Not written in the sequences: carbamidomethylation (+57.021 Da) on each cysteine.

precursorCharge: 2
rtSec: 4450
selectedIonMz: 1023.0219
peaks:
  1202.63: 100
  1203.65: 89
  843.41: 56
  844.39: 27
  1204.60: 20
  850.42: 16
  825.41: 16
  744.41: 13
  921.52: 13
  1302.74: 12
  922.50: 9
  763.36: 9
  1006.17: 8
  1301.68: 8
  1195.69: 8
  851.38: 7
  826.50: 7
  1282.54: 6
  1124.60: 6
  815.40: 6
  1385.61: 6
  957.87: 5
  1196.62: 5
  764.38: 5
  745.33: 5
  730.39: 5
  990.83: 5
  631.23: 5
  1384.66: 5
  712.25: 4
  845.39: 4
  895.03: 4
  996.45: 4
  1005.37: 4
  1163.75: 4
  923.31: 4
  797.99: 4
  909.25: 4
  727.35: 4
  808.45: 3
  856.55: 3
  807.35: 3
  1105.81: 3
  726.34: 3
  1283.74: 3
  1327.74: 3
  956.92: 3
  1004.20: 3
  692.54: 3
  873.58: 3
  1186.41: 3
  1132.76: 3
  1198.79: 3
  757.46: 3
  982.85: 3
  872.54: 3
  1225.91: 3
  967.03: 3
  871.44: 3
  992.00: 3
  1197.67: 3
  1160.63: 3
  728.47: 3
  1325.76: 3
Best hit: DIGSEELVPALASPEEFNK
Certainty: 0.90
Chemical formula: C90H141N21O33 | Monoisotopic mass: 2044.0001 Da | Intensity explained: 67% | Cleavages seen: 6 of 18 | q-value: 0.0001 | Neutral mass: 2044.029 Da | Order not shown by the fragments: D1-E6, P9-L11, P14-K19
Peak identities:
763.36 → y6
850.42 → y7
921.52 → y8
1202.63 → y11
1301.68 → y12
631.23 → b6
744.41 → b7
843.41 → b8
1124.60 → b11
1195.69 → b12
726.34 → b7-H2O
825.41 → b8-H2O
815.40 → a8
764.38 → y6 M+1
826.50 → b8-H2O M+1
844.39 → b8 M+1
851.38 → y7 M+1
1196.62 → b12 M+1
1203.65 → y11 M+1

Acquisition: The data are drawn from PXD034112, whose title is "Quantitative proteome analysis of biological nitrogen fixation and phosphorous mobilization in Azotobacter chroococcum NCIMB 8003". The digest was prepared with trypsin. The fragmentation method was CID, and the measurements were made on Orbitrap Fusion. Fragment tolerance: 0.5 m/z.